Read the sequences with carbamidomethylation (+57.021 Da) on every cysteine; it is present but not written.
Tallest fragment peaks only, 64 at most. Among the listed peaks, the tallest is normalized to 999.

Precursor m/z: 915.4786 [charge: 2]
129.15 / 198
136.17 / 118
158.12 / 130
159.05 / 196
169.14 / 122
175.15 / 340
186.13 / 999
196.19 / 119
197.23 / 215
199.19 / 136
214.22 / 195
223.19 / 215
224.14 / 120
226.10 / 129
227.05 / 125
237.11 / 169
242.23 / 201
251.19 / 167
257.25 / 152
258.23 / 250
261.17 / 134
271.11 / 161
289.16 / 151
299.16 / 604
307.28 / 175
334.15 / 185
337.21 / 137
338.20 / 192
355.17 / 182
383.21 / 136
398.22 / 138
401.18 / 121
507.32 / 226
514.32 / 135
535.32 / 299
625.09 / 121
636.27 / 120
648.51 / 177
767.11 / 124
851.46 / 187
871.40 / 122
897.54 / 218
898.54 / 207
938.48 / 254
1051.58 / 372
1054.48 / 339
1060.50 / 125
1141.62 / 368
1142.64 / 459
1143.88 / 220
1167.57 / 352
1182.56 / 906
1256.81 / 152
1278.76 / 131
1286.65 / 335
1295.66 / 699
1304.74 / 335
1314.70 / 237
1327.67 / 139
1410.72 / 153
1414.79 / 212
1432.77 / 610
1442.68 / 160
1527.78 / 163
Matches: {"ANIVHLMLSSPEQIQK plus a sodium ion in place of a proton (+21.982 Da), site not determined": "90%"}
Taxon: Homo sapiens
Measured neutral mass: 1828.943 Da
Peak assignments: y1-H2O 129.15; a2 158.12; b2-NH3 169.14; b2 186.13; y2-H2O 257.25; y2-NH3 258.23; a3 271.11; b3 299.16; b4 398.22; a5 507.32; b5 535.32; b6 or y11 2+ 648.51; y7 851.46; y8 938.48; y9 1051.58; y10 1182.56; y11 1295.66; b12 1314.70; y12-H2O or a13 1414.79; y12 1432.77; b13 1442.68; a14 1527.78

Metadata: The sample is from Homo sapiens. Recorded for this sample: run type: fraction series; strain: HCCLM3; material: cultured cells; health: hepatocellular carcinoma; medium: DMEM with 10% fetal bovine serum; extract: whole-cell lysate tryptic peptides, high-pH reversed-phase fractionated; fraction: 1. Proteins were cut into peptides with trypsin. Recorded with HCD fragmentation (instrument: Q Exactive HF). Fragments were measured at unit resolution, so match them within 0.5 m/z.